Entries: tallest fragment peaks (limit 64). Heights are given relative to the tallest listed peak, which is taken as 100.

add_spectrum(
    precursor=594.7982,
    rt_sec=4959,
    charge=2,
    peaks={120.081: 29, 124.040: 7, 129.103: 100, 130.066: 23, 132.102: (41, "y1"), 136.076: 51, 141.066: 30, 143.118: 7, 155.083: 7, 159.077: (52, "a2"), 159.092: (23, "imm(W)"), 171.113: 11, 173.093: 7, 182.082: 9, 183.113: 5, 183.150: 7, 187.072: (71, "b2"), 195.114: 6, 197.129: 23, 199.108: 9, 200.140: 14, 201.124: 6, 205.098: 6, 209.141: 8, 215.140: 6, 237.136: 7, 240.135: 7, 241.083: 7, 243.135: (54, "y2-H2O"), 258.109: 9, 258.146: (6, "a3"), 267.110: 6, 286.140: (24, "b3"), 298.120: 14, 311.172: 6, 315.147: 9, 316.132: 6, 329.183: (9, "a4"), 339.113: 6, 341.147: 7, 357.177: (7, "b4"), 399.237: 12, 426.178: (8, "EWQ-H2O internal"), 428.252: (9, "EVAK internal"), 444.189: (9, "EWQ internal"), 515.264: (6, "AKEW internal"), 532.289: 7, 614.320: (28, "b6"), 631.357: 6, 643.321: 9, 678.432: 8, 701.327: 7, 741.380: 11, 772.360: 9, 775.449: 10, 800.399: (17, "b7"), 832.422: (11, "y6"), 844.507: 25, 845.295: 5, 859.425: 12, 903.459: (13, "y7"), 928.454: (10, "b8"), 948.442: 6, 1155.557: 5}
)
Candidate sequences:
  GEVAKEWQEL (confidence 0.98)
Modifications: none
Calculated monoisotopic mass: 1187.5823 Da
Bond coverage: 7 of 9
Protein match: 26S proteasome non-ATPase regulatory subunit 2 (PSMD2, Q13200)
Position in protein: 164-173
Organism: Homo sapiens
Residues whose order the peaks leave open: G1-E2, K5-E6

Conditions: The biological source of the sample is Homo sapiens. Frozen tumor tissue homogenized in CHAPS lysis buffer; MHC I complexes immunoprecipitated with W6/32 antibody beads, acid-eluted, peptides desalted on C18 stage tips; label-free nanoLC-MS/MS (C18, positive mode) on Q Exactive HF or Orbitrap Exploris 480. Sample conditions: material: lung tumor tissue; clinical group: non-small cell lung carcinoma; extract: MHC class I immunoprecipitation (W6/32), eluted peptides. Take into account that no protease digestion was applied to these peptides.